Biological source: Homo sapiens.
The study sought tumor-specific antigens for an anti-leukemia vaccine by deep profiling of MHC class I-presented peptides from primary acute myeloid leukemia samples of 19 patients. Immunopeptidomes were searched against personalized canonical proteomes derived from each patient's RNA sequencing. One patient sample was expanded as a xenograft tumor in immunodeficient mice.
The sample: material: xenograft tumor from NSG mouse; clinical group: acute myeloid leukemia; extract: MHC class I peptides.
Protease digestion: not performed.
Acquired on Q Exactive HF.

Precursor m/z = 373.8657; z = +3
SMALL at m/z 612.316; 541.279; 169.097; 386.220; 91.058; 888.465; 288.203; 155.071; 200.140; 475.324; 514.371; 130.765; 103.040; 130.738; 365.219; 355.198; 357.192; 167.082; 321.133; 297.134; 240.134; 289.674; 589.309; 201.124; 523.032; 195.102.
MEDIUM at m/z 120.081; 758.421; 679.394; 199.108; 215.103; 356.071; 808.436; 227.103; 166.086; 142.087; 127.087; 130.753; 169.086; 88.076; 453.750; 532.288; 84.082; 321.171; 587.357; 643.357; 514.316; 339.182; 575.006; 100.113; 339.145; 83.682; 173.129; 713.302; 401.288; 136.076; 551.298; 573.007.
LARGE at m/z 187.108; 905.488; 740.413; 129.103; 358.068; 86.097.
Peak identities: 84.082 [immonium K-17], 120.081 [immonium F], 166.086 [y1], 187.108 [a2], 215.103 [b2], 355.198 [internal PEK], 365.219 [y3], 386.220 [internal KWA], 514.316 [internal KWAK], 541.279 [internal PEKW], 551.298 [y4], 612.316 [internal PEKWA], 679.394 [y5], 740.413 [internal PEKWAK], 808.436 [y6], 888.465 [y7-17], 905.488 [y7]
Possible sequences: {"DVPEKWAKF": 0.99}
Mods: none; Calculated monoisotopic mass: 1118.5760 Da; Precursor mass error: -0.7 ppm; Backbone bonds with an ion: 6 of 8; From protein: Rho-associated protein kinase 2 (ROCK2, O75116); Taxon: Homo sapiens; Precursor neutral mass: 1118.575 Da